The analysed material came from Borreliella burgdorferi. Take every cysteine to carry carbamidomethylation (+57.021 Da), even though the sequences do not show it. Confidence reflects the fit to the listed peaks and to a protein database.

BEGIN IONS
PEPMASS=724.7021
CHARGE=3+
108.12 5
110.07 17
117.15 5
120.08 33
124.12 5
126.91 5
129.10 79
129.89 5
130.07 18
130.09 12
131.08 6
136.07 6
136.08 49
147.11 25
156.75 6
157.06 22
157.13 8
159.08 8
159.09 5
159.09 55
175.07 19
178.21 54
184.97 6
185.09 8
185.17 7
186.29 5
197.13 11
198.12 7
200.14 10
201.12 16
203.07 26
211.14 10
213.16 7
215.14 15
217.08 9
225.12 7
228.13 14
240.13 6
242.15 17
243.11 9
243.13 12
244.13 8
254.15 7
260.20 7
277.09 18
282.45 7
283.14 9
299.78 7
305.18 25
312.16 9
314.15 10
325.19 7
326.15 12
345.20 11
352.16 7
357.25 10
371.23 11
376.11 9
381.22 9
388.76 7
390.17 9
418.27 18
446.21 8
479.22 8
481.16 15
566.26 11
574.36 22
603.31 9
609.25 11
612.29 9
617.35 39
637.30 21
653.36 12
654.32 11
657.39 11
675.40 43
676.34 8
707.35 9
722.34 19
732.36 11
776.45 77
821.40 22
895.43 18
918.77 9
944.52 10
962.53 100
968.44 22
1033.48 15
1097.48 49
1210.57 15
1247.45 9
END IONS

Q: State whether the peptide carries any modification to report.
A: Yes, modified as follows: oxidation on M8.

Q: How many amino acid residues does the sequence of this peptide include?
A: 19 amino acid residues.

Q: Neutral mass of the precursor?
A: First m/z − 1.00728, then × 3: 2171.084 Da.

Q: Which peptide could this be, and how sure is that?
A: SDYDKLVM[Oxidation]EIWTTGVISAK (confidence 99%)

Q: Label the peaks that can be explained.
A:
129.10 y1-H2O
130.09 y1-NH3
131.08 internal-TG-CO
136.08 immonium Y
147.11 y1
159.08 internal-TG
159.09 immonium W
175.07 a2
185.17 internal-LV-CO
200.14 y2-H2O
201.12 y2-NH3
203.07 b2
213.16 internal-LV
215.14 internal-EI-CO
225.12 internal-EI-H2O
243.13 internal-EI
244.13 internal-DK
277.09 internal-M[Oxidation]E
305.18 y3
371.23 internal-TGVI
390.17 internal-M[Oxidation]EI
418.27 y4
446.21 internal-WTTG
481.16 b4
574.36 y6
609.25 b5
657.39 y7-H2O
675.40 y7
722.34 b6
776.45 y8
821.40 b7
944.52 y9-H2O
962.53 y9
968.44 b8
1033.48 b9-CH4SO
1097.48 b9
1210.57 b10

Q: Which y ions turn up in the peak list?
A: y1, y3, y4, y6, y7, y8 and y9.